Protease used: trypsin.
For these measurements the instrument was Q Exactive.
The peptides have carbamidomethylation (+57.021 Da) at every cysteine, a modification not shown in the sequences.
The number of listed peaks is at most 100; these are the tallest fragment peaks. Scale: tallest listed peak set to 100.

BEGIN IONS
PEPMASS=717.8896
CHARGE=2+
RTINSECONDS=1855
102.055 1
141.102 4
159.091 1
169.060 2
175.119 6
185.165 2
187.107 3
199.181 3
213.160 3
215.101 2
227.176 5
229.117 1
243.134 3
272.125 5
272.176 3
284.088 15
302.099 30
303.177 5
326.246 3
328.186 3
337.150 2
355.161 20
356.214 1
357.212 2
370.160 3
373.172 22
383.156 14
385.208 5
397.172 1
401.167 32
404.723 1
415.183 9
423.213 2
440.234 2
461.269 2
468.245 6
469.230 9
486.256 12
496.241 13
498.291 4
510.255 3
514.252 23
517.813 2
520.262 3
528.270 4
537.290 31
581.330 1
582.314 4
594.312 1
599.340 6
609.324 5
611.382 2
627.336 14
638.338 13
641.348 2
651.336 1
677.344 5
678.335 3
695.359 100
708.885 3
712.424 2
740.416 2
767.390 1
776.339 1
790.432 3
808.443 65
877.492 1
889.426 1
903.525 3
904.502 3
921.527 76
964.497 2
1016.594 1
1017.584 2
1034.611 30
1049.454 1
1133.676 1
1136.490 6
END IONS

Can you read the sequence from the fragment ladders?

For precursor m/z 717.8896 and charge 2+: neutral mass 1433.765 Da.

Starting from water plus a proton (19.018), the y series reads from the C-terminus:
y1 175.119: +156.101 = R
y2 303.177: +128.058 = Q
y3 440.234: +137.057 = H
y4 537.290: +97.056 = P
y5 638.338: +101.048 = T
y6 695.359: +57.021 = G
y7 808.443: +113.084 = L/I
y8 921.527: +113.084 = L/I
y9 1034.611: +113.084 = L/I
y10 1133.676: +99.065 = V
From the final y ion to the full peptide (MH+): 301.10 = possibly D + W (order not shown)

In the b series, reading runs from the N-terminus and begins at a proton (1.007):
b(n) 302.099: +301.092 = possibly D + W (order not shown)
b(n) 401.167: +99.068 = V
b(n) 514.252: +113.085 = L/I
b(n) 627.336: +113.084 = L/I
b(n) 740.416: +113.080 = L/I

Combined: <301.092>VLLLGTPHQR. These steps give only the mass of each gap. Mass does not tell L from I, so L stands for either.

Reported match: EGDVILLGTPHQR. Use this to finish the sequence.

The gap of 301.092 is EGD, calculated 301.091.
Its calculated mass is 1433.763 Da, and the precursor gives 1433.765.

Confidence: 0.99
Interpreted peaks:
102.06  a1
169.06  b2-H2O
175.12  y1
185.17  internal-VI-CO
187.11  internal-DV-CO
199.18  internal-IL-CO
213.16  internal-VI
215.10  internal-DV
227.18  internal-IL
272.13  internal-GDV
284.09  b3-H2O
302.10  b3
303.18  y2
326.25  internal-VIL
328.19  internal-DVI
373.17  a4
383.16  b4-H2O
385.21  internal-GDVI
401.17  b4
404.72  y7 2+
423.21  y3-NH3
440.23  y3
461.27  y8 2+
486.26  a5
496.24  b5-H2O
514.25  b5
517.81  y9 2+
520.26  y4-NH3
537.29  y4
599.34  a6
609.32  b6-H2O
627.34  b6
638.34  y5
677.34  y6-H2O
678.34  y6-NH3
695.36  y6
708.89  p-H2O 2+
712.42  a7
740.42  b7
790.43  y7-H2O
808.44  y7
903.53  y8-H2O
904.50  y8-NH3
921.53  y8
1016.59  y9-H2O
1017.58  y9-NH3
1034.61  y9
1133.68  y10